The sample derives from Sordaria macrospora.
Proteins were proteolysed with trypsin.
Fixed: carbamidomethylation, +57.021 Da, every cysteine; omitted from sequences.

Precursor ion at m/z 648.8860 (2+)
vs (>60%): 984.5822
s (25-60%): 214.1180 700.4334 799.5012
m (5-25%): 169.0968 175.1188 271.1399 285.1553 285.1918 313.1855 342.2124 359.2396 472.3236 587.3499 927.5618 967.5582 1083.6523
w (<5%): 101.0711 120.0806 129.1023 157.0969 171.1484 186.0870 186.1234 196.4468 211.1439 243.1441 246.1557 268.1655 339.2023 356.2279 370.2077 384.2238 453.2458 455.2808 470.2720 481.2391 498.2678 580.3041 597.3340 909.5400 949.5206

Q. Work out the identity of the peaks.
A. Imm-Q at 101.0711 | int(GV-CO) at 129.1023 | int(GV) at 157.0969 | y1 at 175.1188 | int(GQ) at 186.0870 | a3 at 186.1234 | b3 at 214.1180 | y2 at 246.1557 | int(VGQ) at 285.1553 | a4 at 285.1918 | b4 at 313.1855 | y3-NH3 at 342.2124 | y3 at 359.2396 | b5 at 370.2077 | int(VVGQ) at 384.2238 | y8-H2O++ at 455.2808 | a6 at 470.2720 | y4 at 472.3236 | b6-NH3 at 481.2391 | b6 at 498.2678 | b7-NH3 at 580.3041 | y5 at 587.3499 | b7 at 597.3340 | y6 at 700.4334 | y7 at 799.5012 | y8 at 927.5618 | y9-NH3 at 967.5582 | y9 at 984.5822 | y10 at 1083.6523

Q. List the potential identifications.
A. GGVVGQVLDILAR
Estimated probability: 99%

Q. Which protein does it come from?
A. Polyketide synthase (SMACR_03130, A0A8S9A1B2), residues 1676 to 1688 (not unique: other genes encoding it, 1).